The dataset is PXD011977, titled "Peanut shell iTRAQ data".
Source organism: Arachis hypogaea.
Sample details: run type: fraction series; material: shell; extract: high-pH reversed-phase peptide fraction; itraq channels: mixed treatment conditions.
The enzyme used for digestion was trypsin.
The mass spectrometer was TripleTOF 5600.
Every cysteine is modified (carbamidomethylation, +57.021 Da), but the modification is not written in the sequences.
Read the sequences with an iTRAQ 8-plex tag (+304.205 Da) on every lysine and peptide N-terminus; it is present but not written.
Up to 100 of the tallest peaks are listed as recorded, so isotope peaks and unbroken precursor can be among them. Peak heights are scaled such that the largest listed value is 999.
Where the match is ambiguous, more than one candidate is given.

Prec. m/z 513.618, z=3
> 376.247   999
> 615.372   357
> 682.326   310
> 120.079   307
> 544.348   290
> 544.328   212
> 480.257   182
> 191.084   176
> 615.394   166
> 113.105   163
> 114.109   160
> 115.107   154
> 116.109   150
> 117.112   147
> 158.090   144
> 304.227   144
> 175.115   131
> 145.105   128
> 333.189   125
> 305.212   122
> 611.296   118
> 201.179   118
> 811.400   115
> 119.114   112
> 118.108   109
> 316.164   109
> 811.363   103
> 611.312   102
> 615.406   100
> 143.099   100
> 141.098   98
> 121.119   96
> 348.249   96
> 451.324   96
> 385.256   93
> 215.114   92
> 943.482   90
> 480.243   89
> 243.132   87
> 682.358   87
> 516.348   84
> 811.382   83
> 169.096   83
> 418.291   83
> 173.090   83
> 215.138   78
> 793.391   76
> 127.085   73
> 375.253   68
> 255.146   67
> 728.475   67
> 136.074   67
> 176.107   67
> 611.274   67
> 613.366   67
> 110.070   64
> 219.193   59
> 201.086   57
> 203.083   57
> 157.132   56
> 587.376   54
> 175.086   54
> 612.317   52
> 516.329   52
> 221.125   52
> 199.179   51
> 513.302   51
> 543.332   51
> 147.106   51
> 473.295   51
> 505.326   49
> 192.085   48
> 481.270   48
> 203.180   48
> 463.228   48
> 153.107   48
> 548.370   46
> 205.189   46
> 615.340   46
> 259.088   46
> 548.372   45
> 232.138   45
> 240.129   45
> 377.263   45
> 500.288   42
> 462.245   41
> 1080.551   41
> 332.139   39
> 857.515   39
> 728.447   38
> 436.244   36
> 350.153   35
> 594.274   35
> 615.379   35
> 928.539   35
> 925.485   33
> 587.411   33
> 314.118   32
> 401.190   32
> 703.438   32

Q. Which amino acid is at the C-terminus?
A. R, that is, arginine.

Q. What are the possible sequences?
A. {"APAALEAMFTGR": 0.99}

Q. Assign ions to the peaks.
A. [(113.11, "reporter ion"), (114.11, "reporter ion"), (115.11, "reporter ion"), (116.11, "reporter ion"), (117.11, "reporter ion"), (118.11, "reporter ion"), (119.11, "reporter ion"), (121.12, "reporter ion"), (158.09, "y1-NH3"), (175.12, "y1"), (215.11, "y2-NH3"), (232.14, "y2"), (305.21, "tag ion"), (316.16, "y3-NH3"), (333.19, "y3"), (348.25, "a1"), (350.15, "int. AMF"), (376.25, "b1"), (462.25, "y4-H2O"), (463.23, "y4-NH3"), (473.30, "b2"), (480.26, "y4"), (516.35, "a3"), (544.35, "b3"), (594.27, "y5-NH3"), (611.30, "y5"), (615.38, "b4"), (682.33, "y6"), (728.45, "b5"), (811.38, "y7"), (857.52, "b6"), (928.54, "b7")]

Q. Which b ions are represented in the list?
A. b1, b2, b3, b4, b5, b6 and b7.

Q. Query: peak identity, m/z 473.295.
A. m/z 473.295: b2, the first 2 residues (AP), charge 1+.

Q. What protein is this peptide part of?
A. 2-alkenal reductase (NADP(+)-dependent) (Ahy_B09g099644, A0A444XUB9), residues 320 to 331; number of other genes with the same peptide: 1.